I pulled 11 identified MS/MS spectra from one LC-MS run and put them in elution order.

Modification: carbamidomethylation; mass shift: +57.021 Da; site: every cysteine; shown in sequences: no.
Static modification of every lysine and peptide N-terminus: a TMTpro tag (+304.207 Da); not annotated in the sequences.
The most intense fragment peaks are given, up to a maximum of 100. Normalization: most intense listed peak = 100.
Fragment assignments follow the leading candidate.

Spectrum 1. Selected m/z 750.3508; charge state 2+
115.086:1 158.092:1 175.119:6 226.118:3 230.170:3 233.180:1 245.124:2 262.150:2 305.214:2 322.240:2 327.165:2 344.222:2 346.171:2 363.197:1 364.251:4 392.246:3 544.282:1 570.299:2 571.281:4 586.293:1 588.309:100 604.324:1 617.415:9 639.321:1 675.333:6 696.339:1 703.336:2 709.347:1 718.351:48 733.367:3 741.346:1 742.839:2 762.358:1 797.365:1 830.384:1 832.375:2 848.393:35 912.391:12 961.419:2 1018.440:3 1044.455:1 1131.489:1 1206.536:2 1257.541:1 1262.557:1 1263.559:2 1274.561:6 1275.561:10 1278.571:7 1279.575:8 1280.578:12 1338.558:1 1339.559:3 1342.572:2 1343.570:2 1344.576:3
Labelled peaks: 175.12 y1, 262.15 y2, 363.20 y3, 588.31 y5, 703.34 y6, 832.38 y7, 961.42 y8, 392.25 b1, 797.37 b4, 912.39 b5, 158.09 y1-NH3, 245.12 y2-NH3, 346.17 y3-NH3, 570.30 y5-H2O, 571.28 y5-NH3, 1044.46 y9-CH4SO, 604.32 b3-CH4SO, 733.37 b4-CH4SO, 848.39 b5-CH4SO, 364.25 a1, 718.35 precursor-CH4SO++, 741.35 precursor-H2O++, 226.12 internal PQ, 327.17 internal PQT, 305.21 cleaved tag
Candidate sequences: {"SM[Oxidation]EEDPQTSR": "almost certain"}

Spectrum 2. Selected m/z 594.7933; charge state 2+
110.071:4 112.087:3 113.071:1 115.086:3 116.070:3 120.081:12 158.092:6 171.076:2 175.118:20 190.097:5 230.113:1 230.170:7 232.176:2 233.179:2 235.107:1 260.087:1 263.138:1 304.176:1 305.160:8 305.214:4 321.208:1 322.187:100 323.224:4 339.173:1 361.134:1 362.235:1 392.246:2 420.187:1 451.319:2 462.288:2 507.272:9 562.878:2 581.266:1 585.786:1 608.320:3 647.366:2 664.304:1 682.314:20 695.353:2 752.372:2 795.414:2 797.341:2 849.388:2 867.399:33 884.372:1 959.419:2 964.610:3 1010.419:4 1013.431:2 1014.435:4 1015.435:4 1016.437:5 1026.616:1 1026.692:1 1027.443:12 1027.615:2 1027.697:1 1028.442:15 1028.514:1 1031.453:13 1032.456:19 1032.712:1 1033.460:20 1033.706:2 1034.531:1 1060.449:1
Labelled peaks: 175.12 y1, 322.19 y2, 581.27 y5, 682.31 y6, 797.34 y7, 392.25 b1, 507.27 b2, 608.32 b3, 695.35 b4, 752.37 b5, 867.40 b6, 158.09 y1-NH3, 304.18 y2-H2O, 305.16 y2-NH3, 420.19 y3-NH3, 664.30 y6-H2O, 849.39 b6-H2O, 585.79 precursor-H2O++, 260.09 internal SGD, 361.13 internal DTSG, 112.09 immonium R-NH3, 120.08 immonium F, 305.21 cleaved tag
Candidate sequences: {"SDTSGDFR": "almost certain"}

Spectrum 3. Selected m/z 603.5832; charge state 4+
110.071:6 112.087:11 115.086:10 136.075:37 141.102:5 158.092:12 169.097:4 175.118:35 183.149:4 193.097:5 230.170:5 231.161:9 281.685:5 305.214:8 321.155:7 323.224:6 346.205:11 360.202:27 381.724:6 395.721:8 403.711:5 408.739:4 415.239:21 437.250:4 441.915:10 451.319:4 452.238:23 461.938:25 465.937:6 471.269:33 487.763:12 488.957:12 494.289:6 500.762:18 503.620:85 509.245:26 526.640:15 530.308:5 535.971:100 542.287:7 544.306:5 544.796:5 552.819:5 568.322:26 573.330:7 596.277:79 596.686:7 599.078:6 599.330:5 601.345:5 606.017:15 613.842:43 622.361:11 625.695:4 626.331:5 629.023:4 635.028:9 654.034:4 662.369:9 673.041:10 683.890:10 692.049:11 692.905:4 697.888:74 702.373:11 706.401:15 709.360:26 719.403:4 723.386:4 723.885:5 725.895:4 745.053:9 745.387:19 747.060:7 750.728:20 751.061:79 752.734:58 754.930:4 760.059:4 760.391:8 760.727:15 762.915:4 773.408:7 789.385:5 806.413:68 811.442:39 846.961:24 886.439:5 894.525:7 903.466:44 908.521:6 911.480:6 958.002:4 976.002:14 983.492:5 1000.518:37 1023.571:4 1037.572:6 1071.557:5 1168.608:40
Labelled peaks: 175.12 y1, 509.25 y5, 596.28 y6, 709.36 y7, 806.41 y8, 403.71 y8++, 903.47 y9, 452.24 y9++, 1000.52 y10, 500.76 y10++, 1071.56 y11, 1168.61 y12, 762.92 y15++, 811.44 y16++, 846.96 y17++, 911.48 y18++, 976.00 y19++, 231.16 b1++, 719.40 b3, 360.20 b3++, 395.72 b4++, 487.76 b6++, 544.31 b7++, 622.36 b8++, 415.24 b8+++, 706.40 b10++, 471.27 b10+++, 754.93 b11++, 503.62 b11+++, 535.97 b12+++, 568.32 b13+++, 908.52 b14++, 606.02 b14+++, 635.03 b15+++, 654.03 b16+++, 673.04 b17+++, 1037.57 b18++, 692.05 b18+++, 158.09 y1-NH3, 321.16 y2-NH3, 789.39 y8-NH3, 886.44 y9-NH3, 983.49 y10-NH3, 573.33 b2-NH3, 702.37 b3-NH3, 773.41 b4-NH3, 613.84 b8-NH3++, 662.37 b9-NH3++, 697.89 b10-NH3++, 599.08 precursor-H2O++++, 599.33 precursor-NH3++++, 141.10 internal AP-CO, 169.10 internal AP, 112.09 immonium R-NH3, 136.08 immonium Y, 305.21 cleaved tag
Candidate sequences: {"REEAPSLRPAPPPISGGGYR": "almost certain"}

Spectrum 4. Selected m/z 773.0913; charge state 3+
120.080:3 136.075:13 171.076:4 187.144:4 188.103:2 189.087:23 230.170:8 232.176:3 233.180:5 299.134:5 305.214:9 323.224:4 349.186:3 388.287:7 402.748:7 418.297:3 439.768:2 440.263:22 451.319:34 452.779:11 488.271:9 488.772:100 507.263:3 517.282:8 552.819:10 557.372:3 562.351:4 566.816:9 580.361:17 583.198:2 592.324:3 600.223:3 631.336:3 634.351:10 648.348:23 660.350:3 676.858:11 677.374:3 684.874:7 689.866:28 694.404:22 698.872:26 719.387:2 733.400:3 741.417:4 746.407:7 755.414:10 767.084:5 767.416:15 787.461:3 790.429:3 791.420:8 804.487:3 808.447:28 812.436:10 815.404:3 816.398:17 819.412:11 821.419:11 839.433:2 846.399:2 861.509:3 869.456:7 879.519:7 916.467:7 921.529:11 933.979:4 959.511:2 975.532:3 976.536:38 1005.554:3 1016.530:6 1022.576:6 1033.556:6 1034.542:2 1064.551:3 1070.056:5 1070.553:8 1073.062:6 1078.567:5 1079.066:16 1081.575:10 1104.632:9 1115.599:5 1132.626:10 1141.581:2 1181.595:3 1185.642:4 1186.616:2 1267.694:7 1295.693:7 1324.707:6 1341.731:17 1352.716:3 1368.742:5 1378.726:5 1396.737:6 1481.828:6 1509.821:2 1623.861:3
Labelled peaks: 451.32 y1, 580.36 y2, 694.40 y3, 808.45 y4, 921.53 y5, 1022.58 y6, 1185.64 y7, 1341.73 y9, 418.30 b1, 804.49 b4, 402.75 b4++, 861.51 b5, 976.54 b6, 488.77 b6++, 1033.56 b7, 517.28 b7++, 1132.63 b8, 566.82 b8++, 1295.69 b9, 648.35 b9++, 1396.74 b10, 698.87 b10++, 1509.82 b11, 755.41 b11++, 1623.86 b12, 812.44 b12++, 869.46 b13++, 933.98 b14++, 562.35 y2-H2O, 677.37 y3-NH3, 790.43 y4-H2O, 791.42 y4-NH3, 1005.55 y6-NH3, 1267.69 y8-NH3, 634.35 y8-NH3++, 1324.71 y9-NH3, 557.37 b2-NH3, 787.46 b4-NH3, 959.51 b6-NH3, 1016.53 b7-NH3, 1115.60 b8-NH3, 1378.73 b10-H2O, 689.87 b10-H2O++, 746.41 b11-H2O++, 1104.63 a8, 1368.74 a10, 1481.83 a11, 767.08 precursor-H2O+++, 767.42 precursor-NH3+++, 136.08 immonium Y, 305.21 cleaved tag
Candidate sequences: {"LRTEGDGVYTLNNEK": "almost certain"}

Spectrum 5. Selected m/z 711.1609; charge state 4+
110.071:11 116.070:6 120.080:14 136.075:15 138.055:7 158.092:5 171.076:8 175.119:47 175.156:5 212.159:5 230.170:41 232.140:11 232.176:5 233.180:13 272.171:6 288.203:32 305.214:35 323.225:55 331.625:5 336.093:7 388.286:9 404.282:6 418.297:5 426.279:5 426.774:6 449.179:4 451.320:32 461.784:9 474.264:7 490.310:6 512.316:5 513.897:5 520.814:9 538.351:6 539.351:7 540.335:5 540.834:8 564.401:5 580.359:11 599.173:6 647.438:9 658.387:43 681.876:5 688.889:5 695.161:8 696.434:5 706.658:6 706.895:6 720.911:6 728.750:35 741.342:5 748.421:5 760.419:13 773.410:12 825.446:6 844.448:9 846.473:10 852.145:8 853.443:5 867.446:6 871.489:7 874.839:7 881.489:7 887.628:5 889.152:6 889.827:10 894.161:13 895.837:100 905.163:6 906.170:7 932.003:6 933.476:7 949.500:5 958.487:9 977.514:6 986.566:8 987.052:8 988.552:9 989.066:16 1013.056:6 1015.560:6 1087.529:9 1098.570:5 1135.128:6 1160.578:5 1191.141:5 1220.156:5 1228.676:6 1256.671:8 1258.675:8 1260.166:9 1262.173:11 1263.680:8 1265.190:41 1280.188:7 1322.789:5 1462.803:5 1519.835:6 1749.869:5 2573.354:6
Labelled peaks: 175.12 y1, 288.20 y2, 474.26 y4, 658.39 y6, 773.41 y7, 844.45 y8, 958.49 y9, 1087.53 y10, 1519.84 y11, 760.42 y11++, 881.49 y13++, 932.00 y14++, 426.28 b2++, 490.31 b3++, 540.83 b4++, 1322.79 b6, 728.75 b11+++, 852.15 b15+++, 889.83 b16+++, 158.09 y1-NH3, 706.66 precursor-H2O++++, 706.90 precursor-NH3++++, 305.21 cleaved tag
Candidate sequences: {"NKQTLEKENADLAGELR": "almost certain"}

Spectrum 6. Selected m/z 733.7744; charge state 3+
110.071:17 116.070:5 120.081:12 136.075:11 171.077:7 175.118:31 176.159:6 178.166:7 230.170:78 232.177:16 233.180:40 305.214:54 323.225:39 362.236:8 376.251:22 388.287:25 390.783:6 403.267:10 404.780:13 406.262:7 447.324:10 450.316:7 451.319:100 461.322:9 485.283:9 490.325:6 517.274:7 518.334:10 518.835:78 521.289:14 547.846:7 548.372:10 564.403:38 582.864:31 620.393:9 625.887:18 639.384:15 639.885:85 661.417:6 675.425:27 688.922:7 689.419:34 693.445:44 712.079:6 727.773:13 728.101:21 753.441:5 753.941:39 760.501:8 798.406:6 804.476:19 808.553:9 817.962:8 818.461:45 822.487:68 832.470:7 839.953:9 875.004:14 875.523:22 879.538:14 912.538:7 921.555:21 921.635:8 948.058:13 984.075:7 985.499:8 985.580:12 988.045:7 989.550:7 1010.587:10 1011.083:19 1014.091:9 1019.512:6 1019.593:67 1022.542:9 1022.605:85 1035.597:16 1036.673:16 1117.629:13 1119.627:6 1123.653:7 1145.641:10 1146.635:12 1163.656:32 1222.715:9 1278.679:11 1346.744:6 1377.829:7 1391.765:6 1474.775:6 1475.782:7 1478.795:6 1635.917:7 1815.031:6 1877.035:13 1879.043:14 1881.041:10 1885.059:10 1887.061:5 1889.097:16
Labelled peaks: 451.32 y1, 564.40 y2, 693.45 y3, 822.49 y4, 921.56 y5, 1035.60 y6, 1163.66 y7, 1278.68 y8, 1391.77 y9, 912.54 y10++, 376.25 b1, 808.55 b2, 404.78 b2++, 921.64 b3, 461.32 b3++, 518.84 b4++, 582.86 b5++, 639.89 b6++, 1377.83 b7, 689.42 b7++, 753.94 b8++, 1635.92 b9, 818.46 b9++, 875.00 b10++, 804.48 y4-H2O, 1145.64 y7-H2O, 1146.64 y7-NH3, 727.77 precursor-H2O+++, 728.10 precursor-NH3+++, 661.42 internal KID, 305.21 cleaved tag
Candidate sequences: {"AKIDQNVEELK": "almost certain"}

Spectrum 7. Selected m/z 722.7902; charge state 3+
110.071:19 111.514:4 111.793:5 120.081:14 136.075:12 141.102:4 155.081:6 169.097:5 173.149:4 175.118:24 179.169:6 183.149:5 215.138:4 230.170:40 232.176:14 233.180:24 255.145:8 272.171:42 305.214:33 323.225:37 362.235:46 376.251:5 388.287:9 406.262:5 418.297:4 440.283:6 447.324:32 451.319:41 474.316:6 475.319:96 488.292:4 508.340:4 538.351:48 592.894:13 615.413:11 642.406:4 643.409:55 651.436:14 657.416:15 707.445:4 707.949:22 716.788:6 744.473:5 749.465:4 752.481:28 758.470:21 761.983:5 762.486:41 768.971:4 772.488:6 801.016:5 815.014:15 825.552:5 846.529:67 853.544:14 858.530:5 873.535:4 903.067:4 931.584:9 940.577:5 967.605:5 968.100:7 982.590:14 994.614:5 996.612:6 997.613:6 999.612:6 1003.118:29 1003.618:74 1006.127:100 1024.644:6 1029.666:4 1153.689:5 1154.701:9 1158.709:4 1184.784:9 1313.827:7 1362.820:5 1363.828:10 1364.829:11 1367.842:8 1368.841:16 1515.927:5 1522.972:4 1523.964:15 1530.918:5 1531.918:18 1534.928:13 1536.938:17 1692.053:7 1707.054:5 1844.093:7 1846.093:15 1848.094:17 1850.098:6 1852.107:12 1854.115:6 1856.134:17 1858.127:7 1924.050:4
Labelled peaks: 451.32 y1, 538.35 y2, 651.44 y3, 752.48 y4, 1184.78 y5, 592.89 y5++, 1313.83 y6, 657.42 y6++, 1523.96 y8, 762.49 y8++, 1692.05 y10, 846.53 y10++, 903.07 y11++, 362.24 b1, 475.32 b2, 643.41 b4, 853.54 b6, 982.59 b7, 707.95 b8++, 1515.93 b9, 758.47 b9++, 815.01 b10++, 858.53 b11++, 749.47 b9-H2O++, 447.32 a2, 615.41 a4, 825.55 a6, 716.79 precursor-H2O+++, 141.10 internal PA-CO, 169.10 internal PA, 215.14 internal TI, 772.49 internal PIEK, 873.54 internal PIEKT, 940.58 internal PAPIEK, 305.21 cleaved tag
Candidate sequences: {"GLPAPIEKTISK": "almost certain"}

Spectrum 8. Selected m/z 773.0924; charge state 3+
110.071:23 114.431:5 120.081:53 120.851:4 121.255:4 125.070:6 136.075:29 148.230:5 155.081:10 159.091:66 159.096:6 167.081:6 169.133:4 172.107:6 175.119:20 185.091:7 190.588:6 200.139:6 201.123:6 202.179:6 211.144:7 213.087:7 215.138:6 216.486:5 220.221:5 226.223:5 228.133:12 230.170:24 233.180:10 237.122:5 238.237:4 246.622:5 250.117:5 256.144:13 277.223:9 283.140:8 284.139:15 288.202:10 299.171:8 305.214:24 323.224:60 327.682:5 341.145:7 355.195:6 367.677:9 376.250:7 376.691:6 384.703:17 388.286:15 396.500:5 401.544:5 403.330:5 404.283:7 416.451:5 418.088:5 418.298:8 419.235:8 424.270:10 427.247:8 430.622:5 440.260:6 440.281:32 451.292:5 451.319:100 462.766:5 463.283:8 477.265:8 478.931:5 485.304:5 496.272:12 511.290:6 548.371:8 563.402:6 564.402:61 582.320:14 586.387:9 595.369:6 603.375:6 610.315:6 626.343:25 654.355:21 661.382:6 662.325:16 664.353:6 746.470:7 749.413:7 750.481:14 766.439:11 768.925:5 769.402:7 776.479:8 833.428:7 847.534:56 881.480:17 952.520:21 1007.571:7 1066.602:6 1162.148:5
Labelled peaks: 451.32 y1, 564.40 y2, 750.48 y3, 847.53 y4, 424.27 y4++, 1007.57 y5, 654.36 b2, 881.48 b4, 952.52 b5, 766.44 y11-H2O++, 299.17 internal NLA, 136.08 immonium Y, 159.09 immonium W, 305.21 cleaved tag
Candidate sequences: {"WYNLAIGSTCPWLK": "almost certain"}

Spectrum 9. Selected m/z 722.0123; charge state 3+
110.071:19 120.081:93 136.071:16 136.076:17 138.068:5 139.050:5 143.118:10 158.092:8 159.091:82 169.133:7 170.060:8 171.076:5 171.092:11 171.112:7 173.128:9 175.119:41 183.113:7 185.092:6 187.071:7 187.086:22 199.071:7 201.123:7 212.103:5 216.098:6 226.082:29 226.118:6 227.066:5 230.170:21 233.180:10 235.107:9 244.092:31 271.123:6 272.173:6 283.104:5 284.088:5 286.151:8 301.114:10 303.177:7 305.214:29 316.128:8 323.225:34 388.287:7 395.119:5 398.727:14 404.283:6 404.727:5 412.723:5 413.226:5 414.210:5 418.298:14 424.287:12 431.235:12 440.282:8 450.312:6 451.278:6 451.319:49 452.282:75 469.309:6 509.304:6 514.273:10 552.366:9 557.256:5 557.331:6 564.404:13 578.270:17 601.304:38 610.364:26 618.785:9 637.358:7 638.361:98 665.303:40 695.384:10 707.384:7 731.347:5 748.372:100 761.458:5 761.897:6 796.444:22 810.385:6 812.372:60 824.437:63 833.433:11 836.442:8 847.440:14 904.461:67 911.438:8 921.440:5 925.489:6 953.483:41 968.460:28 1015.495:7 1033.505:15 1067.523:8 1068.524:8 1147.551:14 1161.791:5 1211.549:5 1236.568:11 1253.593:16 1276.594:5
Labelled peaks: 175.12 y1, 303.18 y2, 431.24 y3, 578.27 y4, 665.30 y5, 812.37 y6, 911.44 y7, 968.46 y8, 1211.55 y10, 452.28 b1, 638.36 b2, 824.44 b3, 953.48 b4, 1067.52 b5, 1253.59 b7, 158.09 y1-NH3, 286.15 y2-NH3, 413.23 y3-H2O, 414.21 y3-NH3, 514.27 y4-CH4SO, 601.30 y5-CH4SO, 748.37 y6-CH4SO, 847.44 y7-CH4SO, 904.46 y8-CH4SO, 1033.51 y9-CH4SO, 1147.55 y10-CH4SO, 1276.59 y11-CH4SO, 1236.57 b7-NH3, 424.29 a1, 610.36 a2, 796.44 a3, 925.49 a4, 187.07 internal EG, 216.10 internal EN-CO, 226.08 internal EN-H2O, 235.11 internal FS, 244.09 internal EN, 283.10 internal NEG-H2O, 301.11 internal NEG, 316.13 internal WE, 120.08 immonium F, 159.09 immonium W, 305.21 cleaved tag, 1068.52 b5 iso1
Candidate sequences: {"FWWENEGVFSM[Oxidation]QQR": "almost certain"}

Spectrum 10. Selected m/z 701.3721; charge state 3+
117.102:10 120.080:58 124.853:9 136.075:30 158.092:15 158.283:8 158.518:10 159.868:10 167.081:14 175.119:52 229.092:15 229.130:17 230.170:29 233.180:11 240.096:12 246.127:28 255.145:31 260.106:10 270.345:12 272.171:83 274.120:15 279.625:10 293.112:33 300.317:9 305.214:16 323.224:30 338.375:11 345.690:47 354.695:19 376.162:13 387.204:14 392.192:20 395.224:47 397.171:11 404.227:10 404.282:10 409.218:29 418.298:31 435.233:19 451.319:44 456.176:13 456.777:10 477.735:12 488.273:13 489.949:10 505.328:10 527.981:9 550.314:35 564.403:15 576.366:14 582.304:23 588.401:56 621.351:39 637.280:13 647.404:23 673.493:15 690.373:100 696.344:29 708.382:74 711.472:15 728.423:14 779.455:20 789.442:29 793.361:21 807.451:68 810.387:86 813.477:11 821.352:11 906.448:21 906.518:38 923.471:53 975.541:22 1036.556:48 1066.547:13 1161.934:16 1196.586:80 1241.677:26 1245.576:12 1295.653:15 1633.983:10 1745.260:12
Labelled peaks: 175.12 y1, 272.17 y2, 435.23 y3, 582.30 y4, 696.34 y5, 810.39 y6, 923.47 y7, 1036.56 y8, 1196.59 y9, 1295.65 y10, 550.31 b3, 621.35 b4, 708.38 b5, 807.45 b6, 906.52 b7, 1066.55 b8, 158.09 y1-NH3, 255.15 y2-NH3, 793.36 y6-NH3, 906.45 y7-NH3, 690.37 b5-H2O, 789.44 b6-H2O, 779.46 a6, 229.09 internal NN, 246.13 internal CL-CO, 260.11 internal VC, 274.12 internal CL, 376.16 internal NNF, 387.20 internal CLL, 120.08 immonium F, 136.08 immonium Y, 305.21 cleaved tag
Candidate sequences: {"SGTASVVCLLNNFYPR": "almost certain"}

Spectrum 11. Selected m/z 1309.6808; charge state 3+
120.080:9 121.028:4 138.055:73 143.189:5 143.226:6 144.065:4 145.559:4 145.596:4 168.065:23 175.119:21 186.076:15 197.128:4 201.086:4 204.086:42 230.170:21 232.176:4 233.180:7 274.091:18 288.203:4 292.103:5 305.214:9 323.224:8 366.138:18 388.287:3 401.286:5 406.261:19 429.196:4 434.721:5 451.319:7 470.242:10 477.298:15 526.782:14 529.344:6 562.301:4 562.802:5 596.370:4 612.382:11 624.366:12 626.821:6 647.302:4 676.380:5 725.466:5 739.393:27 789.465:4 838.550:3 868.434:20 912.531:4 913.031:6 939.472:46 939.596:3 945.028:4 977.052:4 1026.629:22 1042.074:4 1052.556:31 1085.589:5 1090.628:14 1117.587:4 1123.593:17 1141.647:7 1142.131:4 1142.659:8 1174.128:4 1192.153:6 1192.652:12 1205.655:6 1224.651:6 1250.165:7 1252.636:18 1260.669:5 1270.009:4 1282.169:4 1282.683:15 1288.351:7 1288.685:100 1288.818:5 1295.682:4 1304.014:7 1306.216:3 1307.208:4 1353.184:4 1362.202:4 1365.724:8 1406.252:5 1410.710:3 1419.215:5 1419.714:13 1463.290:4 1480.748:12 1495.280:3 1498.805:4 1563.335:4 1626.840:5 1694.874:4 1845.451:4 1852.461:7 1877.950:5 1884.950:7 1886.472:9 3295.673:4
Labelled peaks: 175.12 y1, 288.20 y2, 401.29 y3, 529.34 y4, 676.38 y5, 789.47 y6, 1090.63 y9, 1205.66 y10, 406.26 b1, 477.30 b2, 624.37 b3, 739.39 b4, 868.43 b5, 939.47 b6, 1052.56 b7, 1123.59 b8, 1252.64 b9, 1365.72 b10, 1480.75 b11, 1694.87 b13, 1419.22 b20++, 612.38 y5-CH4SO, 725.47 y6-CH4SO, 838.55 y7-CH4SO, 939.60 y8-CH4SO, 1026.63 y9-CH4SO, 1353.18 b19-NH3++, 1410.71 b20-NH3++, 596.37 a3, 1288.35 precursor-CH4SO+++, 1304.01 precursor-NH3+++, 429.20 internal DEAI, 120.08 immonium F, 305.21 cleaved tag, 1419.71 b20++ iso1
Candidate sequences: {"TAFDEAIAELDTLSEESYKDSTLIM[Oxidation]QLLR": "almost certain"}

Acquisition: Sample from Homo sapiens. Proteins were subjected to digestion with trypsin. The instrument in this experiment was Orbitrap Exploris 480; ions were fragmented by HCD.